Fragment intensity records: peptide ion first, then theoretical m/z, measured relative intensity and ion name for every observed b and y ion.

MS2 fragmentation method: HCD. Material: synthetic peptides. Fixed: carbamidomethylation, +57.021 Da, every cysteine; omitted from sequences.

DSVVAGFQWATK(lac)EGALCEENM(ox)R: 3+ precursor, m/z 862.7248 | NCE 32
Mz=175.119 | I=30 | assignment=y1
Mz=203.066 | I=12 | assignment=b2
Mz=302.135 | I=100 | assignment=b3
Mz=322.154 | I=15 | assignment=y2
Mz=401.203 | I=33 | assignment=b4
Mz=436.197 | I=22 | assignment=y3
Mz=529.262 | I=17 | assignment=b6
Mz=676.330 | I=8 | assignment=b7
Mz=694.282 | I=15 | assignment=y5
Mz=746.359 | I=12 | assignment=b13 2+
Mz=804.389 | I=15 | assignment=b8
Mz=810.389 | I=3 | assignment=b15 2+
Mz=946.946 | I=4 | assignment=b17 2+
Mz=990.468 | I=9 | assignment=b9
Mz=1095.456 | I=28 | assignment=y9
Mz=1619.770 | I=12 | assignment=b15

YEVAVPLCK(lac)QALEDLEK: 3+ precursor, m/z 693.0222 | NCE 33
Mz=147.113 | I=36 | assignment=y1
Mz=276.155 | I=22 | assignment=y2
Mz=293.113 | I=100 | assignment=b2
Mz=389.239 | I=24 | assignment=y3
Mz=392.182 | I=58 | assignment=b3
Mz=463.219 | I=57 | assignment=b4
Mz=504.266 | I=26 | assignment=y4
Mz=562.287 | I=20 | assignment=b5
Mz=633.309 | I=29 | assignment=y5
Mz=746.393 | I=39 | assignment=y6
Mz=787.400 | I=48 | assignment=b13 2+
Mz=817.430 | I=51 | assignment=y7
Mz=945.489 | I=41 | assignment=y8
Mz=1145.605 | I=30 | assignment=y9

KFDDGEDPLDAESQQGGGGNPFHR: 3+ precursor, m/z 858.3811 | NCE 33
Mz=175.119 | I=30 | assignment=y1
Mz=276.171 | I=4 | assignment=b2
Mz=278.653 | I=5 | assignment=y4 2+
Mz=312.178 | I=16 | assignment=y2
Mz=335.675 | I=2 | assignment=y5 2+
Mz=391.198 | I=8 | assignment=b3
Mz=449.718 | I=8 | assignment=y9 2+
Mz=452.688 | I=13 | assignment=b8 2+
Mz=459.246 | I=4 | assignment=y3
Mz=506.225 | I=16 | assignment=b4
Mz=513.747 | I=2 | assignment=y10 2+
Mz=556.299 | I=41 | assignment=y4
Mz=563.246 | I=2 | assignment=b5
Mz=566.743 | I=10 | assignment=b10 2+
Mz=602.262 | I=3 | assignment=b11 2+
Mz=621.292 | I=5 | assignment=y12 2+
Mz=670.342 | I=4 | assignment=y5
Mz=692.289 | I=13 | assignment=b6
Mz=721.332 | I=5 | assignment=y14 2+
Mz=727.363 | I=6 | assignment=y6
Mz=784.385 | I=12 | assignment=y7
Mz=807.316 | I=59 | assignment=b7
Mz=841.406 | I=28 | assignment=y8
Mz=883.914 | I=12 | assignment=y17 2+
Mz=898.428 | I=100 | assignment=y9
Mz=904.368 | I=5 | assignment=b8
Mz=941.427 | I=3 | assignment=y18 2+
Mz=1017.452 | I=19 | assignment=b9
Mz=1026.486 | I=44 | assignment=y10
Mz=1034.459 | I=4 | assignment=y20 2+
Mz=1091.973 | I=3 | assignment=y21 2+
Mz=1132.479 | I=25 | assignment=b10
Mz=1149.486 | I=3 | assignment=y22 2+
Mz=1154.545 | I=13 | assignment=y11
Mz=1203.516 | I=14 | assignment=b11
Mz=1241.577 | I=19 | assignment=y12
Mz=1332.559 | I=11 | assignment=b12
Mz=1370.620 | I=5 | assignment=y13
Mz=1419.591 | I=6 | assignment=b13
Mz=1441.657 | I=5 | assignment=y14
Mz=1547.650 | I=4 | assignment=b14
Mz=1556.684 | I=5 | assignment=y15

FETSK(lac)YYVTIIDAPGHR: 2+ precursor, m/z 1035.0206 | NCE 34
Mz=175.119 | I=56 | assignment=y1
Mz=277.118 | I=30 | assignment=b2
Mz=466.252 | I=29 | assignment=y4
Mz=537.289 | I=100 | assignment=y5
Mz=652.316 | I=21 | assignment=y6
Mz=765.400 | I=26 | assignment=y7
Mz=878.484 | I=18 | assignment=y8
Mz=979.532 | I=42 | assignment=y9
Mz=1078.600 | I=49 | assignment=y10
Mz=1241.664 | I=59 | assignment=y11
Mz=1404.727 | I=42 | assignment=y12

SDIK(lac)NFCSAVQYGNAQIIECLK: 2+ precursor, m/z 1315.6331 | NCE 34
Mz=260.197 | I=70 | assignment=y2
Mz=316.150 | I=67 | assignment=b3
Mz=516.266 | I=100 | assignment=b4
Mz=777.378 | I=96 | assignment=b6